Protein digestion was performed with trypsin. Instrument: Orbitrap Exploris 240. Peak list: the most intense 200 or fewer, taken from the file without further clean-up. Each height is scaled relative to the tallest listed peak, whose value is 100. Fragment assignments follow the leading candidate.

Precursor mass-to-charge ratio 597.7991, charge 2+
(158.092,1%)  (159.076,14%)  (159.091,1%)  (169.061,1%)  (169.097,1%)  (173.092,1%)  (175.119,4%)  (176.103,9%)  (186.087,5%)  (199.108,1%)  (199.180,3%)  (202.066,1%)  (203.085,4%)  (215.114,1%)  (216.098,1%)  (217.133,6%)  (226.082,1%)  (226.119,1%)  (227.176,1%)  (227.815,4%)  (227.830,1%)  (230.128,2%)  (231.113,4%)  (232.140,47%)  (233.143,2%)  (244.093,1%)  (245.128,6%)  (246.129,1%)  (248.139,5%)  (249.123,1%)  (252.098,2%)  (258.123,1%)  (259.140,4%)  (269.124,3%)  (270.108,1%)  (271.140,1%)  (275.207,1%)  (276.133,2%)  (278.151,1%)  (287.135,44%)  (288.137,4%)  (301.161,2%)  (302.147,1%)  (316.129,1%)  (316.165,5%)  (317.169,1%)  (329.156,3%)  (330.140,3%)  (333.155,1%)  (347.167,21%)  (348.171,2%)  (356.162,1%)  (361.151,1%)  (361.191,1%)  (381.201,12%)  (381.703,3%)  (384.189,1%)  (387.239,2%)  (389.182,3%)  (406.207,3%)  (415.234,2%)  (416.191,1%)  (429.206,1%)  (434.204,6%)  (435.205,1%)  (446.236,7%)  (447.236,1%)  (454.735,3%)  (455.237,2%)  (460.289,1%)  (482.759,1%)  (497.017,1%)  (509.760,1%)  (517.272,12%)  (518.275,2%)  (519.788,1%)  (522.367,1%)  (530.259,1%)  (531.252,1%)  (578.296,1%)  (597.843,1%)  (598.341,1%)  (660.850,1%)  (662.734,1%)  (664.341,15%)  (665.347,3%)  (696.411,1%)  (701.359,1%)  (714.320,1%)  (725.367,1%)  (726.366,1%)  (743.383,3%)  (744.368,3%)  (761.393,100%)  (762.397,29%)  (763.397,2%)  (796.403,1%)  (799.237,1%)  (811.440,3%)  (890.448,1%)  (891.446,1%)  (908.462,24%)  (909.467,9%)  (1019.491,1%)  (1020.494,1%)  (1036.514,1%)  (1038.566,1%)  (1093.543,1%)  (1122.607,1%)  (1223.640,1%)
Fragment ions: 175.119 y1 +R, 232.140 y2 +G, 347.167 y3 +N[Deamidated], 446.236 y4 +V, 517.272 y5 +A, 259.140 y5++, 664.341 y6 +F, 761.393 y7 +P, 381.201 y7++, 908.462 y8 +F, 454.735 y8++, 1036.514 y9 +Q, 1093.543 y10 +G, 159.076 b2 +TG, 287.135 b3 +Q, 434.204 b4 +F, 531.252 b5 +P, 158.092 y1-NH3, 215.114 y2-NH3, 329.156 y3-H2O, 330.140 y3-NH3, 429.206 y4-NH3, 744.368 y7-NH3, 1019.491 y9-NH3, 269.124 b3-H2O, 270.108 b3-NH3, 416.191 b4-H2O, 406.207 a4, 186.087 internal GQ, 217.133 internal FP-CO, 245.128 internal FP, 248.139 internal QF-CO, 276.133 internal QF, 316.165 internal PFA, 333.155 internal GQF, 415.234 internal PFAV, 530.259 internal PFAVN[Deamidated], 233.143 y2 iso1, 246.129 internal FP iso1, 288.137 b3 iso1, 317.169 internal PFA iso1, 348.171 y3 iso1, 381.703 y7++ iso1, 435.205 b4 iso1, 447.236 y4 iso1, 455.237 y8++ iso1, 518.275 y5 iso1, 665.347 y6 iso1, 762.397 y7 iso1, 763.397 y7 iso2, 909.467 y8 iso1, 1020.494 y9-NH3 iso1
Suggested sequence: TGQFPFAVN[Deamidated]GR (99%)
Modified residues: deamidation on N9